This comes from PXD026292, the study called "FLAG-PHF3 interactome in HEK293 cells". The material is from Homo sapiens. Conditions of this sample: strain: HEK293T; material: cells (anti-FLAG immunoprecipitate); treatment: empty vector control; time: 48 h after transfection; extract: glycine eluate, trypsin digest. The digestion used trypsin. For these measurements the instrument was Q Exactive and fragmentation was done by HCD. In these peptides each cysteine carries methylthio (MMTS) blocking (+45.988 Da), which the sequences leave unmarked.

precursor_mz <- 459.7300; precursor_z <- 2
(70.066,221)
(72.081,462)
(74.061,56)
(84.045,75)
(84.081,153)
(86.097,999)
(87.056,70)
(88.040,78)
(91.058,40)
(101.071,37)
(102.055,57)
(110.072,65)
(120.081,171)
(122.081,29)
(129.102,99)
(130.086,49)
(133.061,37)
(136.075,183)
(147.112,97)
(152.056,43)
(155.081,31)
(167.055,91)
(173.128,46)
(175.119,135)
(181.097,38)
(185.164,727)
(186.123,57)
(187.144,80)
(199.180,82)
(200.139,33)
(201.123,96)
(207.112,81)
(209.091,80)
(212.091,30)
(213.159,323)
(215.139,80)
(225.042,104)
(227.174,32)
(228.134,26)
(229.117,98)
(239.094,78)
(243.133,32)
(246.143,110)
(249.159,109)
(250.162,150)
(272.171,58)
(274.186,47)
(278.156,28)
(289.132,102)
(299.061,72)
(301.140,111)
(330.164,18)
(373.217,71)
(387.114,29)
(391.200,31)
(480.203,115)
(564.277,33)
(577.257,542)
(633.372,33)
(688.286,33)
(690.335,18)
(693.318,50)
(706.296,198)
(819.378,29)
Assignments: 70.066: immonium P | 72.081: immonium V | 84.045: immonium E-H2O | 86.097: immonium L/I | 102.055: immonium E | 155.081: int. PG | 175.119: y1 | 185.164: a2 | 213.159: b2 | 215.139: int. IE-CO | 243.133: int. IE | 274.186: y2 | 289.132: y5^2+ | 480.203: y4 | 577.257: y5 | 688.286: y6-H2O | 706.296: y6 | 819.378: y7
Proposed peptide: VIEPGCVR 99%
PTMs: only the fixed ones | Theoretical neutral mass: 917.4463 Da | Precursor error: -0.9 ppm | Share of listed intensity explained: 57% | Cleavages seen: 6 of 7 | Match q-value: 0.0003 | Organism: Homo sapiens | Neutral mass: 917.445 Da | Order not shown by the fragments: G5-C6